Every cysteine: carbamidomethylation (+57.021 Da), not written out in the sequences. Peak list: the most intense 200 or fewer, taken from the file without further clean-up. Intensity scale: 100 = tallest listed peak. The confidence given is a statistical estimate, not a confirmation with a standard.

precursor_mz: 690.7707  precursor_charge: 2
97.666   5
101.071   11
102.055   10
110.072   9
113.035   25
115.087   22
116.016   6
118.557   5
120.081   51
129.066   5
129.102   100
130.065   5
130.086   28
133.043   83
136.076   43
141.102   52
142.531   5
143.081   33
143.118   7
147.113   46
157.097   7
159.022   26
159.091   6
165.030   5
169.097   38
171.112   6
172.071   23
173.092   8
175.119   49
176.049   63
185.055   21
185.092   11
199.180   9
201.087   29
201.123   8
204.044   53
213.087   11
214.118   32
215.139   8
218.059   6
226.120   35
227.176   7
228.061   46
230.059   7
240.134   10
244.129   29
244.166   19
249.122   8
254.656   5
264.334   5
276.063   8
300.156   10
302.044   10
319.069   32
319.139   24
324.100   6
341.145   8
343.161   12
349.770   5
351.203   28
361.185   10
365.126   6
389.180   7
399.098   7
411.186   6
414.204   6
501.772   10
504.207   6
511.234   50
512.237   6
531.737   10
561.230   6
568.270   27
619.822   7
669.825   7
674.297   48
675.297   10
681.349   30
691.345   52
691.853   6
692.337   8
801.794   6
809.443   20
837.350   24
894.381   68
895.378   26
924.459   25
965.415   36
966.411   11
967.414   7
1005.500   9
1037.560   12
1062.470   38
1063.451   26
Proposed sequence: [+43.0058]-CDPAGYYCGFK
Confidence: confident
Competing matches: n/a
Modified residues: carbamylation on the N-terminus; Elemental formula: C60H81N15O19S2; Share of listed intensity explained: 48%; Bond coverage: 9 of 10; Source protein: Proteasome subunit alpha type-6 (PSMA6, P60900); Position in protein: 154-164; Species: Homo sapiens; Residues whose order the peaks leave open: G9-F10
Interpreted peaks: 120.08: imm(F), 129.10: y1-H2O, 130.09: y1-NH3, 133.04: imm(C(cam)), 136.08: imm(Y), 147.11: y1, 176.05: a1, 204.04: b1, 226.12: internal PAG, 319.07: b2, 341.15: internal DPAG, 351.20: y3, 365.13: internal CGF, 389.18: internal PAGY, 511.23: y4, 512.24: y4 iso1, 531.74: y9²⁺, 674.30: y5, 675.30: y5 iso1, 837.35: y6, 894.38: y7, 895.38: y7 iso1, 965.42: y8, 966.41: y8 iso1, 967.41: y8 iso2, 1062.47: y9

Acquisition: Sample species: Homo sapiens. Conditions of this sample: material: lung tissue; clinical group: lung squamous cell carcinoma tumor; method: label-free LC-MS/MS, Q Exactive, basic reversed-phase fractionation; fraction: bRPLC fraction 10. The proteins underwent trypsin digestion. Fragmentation was done with HCD.